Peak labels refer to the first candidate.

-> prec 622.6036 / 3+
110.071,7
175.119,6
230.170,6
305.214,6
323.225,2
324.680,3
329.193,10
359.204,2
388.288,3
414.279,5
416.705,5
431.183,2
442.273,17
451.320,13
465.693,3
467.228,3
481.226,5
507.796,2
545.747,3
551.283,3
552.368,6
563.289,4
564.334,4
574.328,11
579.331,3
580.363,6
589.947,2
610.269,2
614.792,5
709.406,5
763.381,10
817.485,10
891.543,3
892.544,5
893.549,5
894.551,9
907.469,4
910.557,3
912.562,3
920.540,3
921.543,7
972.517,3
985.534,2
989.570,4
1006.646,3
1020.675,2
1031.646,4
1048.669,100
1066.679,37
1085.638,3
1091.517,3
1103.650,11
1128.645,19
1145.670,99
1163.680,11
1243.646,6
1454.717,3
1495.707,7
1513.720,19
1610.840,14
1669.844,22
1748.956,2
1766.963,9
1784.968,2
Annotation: 451.320 (y1 +K(tmtpro)); 580.363 (y2 +E); 709.406 (y3 +E); 442.273 (b1 +(tmtpro)-H); 579.331 (b2 +H); 431.183 (b4²⁺ +S(ph)D); 907.469 (y5-H3PO4); 324.680 (b3-H3PO4²⁺); 763.381 (b4-H3PO4); 465.693 (b5-H3PO4²⁺); 414.279 (a1); 589.947 (prec-H3PO4³⁺); 110.071 (immonium H); 305.214 (cleaved tag)
Match: (tmtpro)-HHS(ph)DS(ph)EEEK(tmtpro)
ID confidence: 0.90
PTMs: a TMTpro tag on the N-terminus, phosphorylation on S3, phosphorylation on S5 and a TMTpro tag on K9; Formula: C59[13C]14H116N16[15N]4O32P2; Calculated mass: 1864.7891 Da; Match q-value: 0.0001; Protein's organism: Mus musculus; Residues whose order the peaks leave open: S3-D4, S5-E6

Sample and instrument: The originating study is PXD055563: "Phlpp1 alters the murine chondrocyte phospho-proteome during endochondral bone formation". Organism(s): Mus musculus. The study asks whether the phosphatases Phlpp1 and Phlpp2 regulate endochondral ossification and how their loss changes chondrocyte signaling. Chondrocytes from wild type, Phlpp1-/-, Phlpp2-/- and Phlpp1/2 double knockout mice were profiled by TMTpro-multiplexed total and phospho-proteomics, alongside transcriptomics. Conditions of this sample: material: chondrocytes; extract: phosphopeptide enriched (Fe-NTA); fraction: 05. Digestion enzyme: trypsin. The data come from Orbitrap Fusion Lumos.